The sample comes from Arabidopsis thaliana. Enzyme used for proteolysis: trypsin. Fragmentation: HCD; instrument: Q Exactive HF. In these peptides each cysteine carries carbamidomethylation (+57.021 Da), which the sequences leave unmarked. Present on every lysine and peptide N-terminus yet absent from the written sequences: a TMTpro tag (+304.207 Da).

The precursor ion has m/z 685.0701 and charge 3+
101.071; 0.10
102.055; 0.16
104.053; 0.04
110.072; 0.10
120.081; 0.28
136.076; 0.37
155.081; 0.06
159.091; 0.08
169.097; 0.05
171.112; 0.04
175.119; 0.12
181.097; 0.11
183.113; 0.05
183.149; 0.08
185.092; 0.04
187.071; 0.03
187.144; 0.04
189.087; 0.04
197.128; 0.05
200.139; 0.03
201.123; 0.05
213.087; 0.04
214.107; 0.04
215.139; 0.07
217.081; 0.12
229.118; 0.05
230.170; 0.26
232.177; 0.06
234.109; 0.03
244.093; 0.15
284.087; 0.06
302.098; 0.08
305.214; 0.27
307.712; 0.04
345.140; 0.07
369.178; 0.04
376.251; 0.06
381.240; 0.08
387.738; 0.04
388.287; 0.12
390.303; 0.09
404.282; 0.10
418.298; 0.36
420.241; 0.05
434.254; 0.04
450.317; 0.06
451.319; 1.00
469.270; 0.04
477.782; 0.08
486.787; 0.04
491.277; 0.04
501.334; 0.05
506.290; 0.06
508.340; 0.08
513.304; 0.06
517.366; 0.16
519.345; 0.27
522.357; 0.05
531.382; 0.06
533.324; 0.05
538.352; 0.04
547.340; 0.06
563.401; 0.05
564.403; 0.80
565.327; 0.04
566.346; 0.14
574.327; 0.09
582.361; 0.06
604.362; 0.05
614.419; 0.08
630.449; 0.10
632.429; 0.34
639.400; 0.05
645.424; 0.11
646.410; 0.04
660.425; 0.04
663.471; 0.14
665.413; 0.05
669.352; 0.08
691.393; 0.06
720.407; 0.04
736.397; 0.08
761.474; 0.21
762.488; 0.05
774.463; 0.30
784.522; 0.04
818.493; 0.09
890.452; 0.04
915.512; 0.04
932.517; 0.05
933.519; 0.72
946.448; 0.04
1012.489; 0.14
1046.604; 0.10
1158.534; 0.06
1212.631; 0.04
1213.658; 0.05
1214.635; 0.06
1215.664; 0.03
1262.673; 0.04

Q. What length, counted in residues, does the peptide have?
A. It has 13 residues.

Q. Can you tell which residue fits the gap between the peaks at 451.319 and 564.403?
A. With a residue mass of 113.084, leucine or isoleucine (L/I) matches the gap of 113.084.

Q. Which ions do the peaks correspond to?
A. {"y1+": 451.319, "y2+": 564.403, "b6+": 933.519, "b1+": 418.298, "b3+": 632.429, "intact tag": 305.214, "b2+": 519.345, "b4+": 761.474, "immonium E": 102.055, "y3+": 663.471, "immonium Q": 101.071, "b7+": 1046.604, "a1+": 390.303, "b5+": 818.493, "b3-H2O+": 614.419, "internal EGD": 302.098, "internal TDQ": 345.140, "internal EGD-H2O": 284.087, "b2-H2O+": 501.334, "b9+": 1262.673, "b6-H2O+": 915.512}

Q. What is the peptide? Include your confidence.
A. ITIEGDLTDQVIK [99%]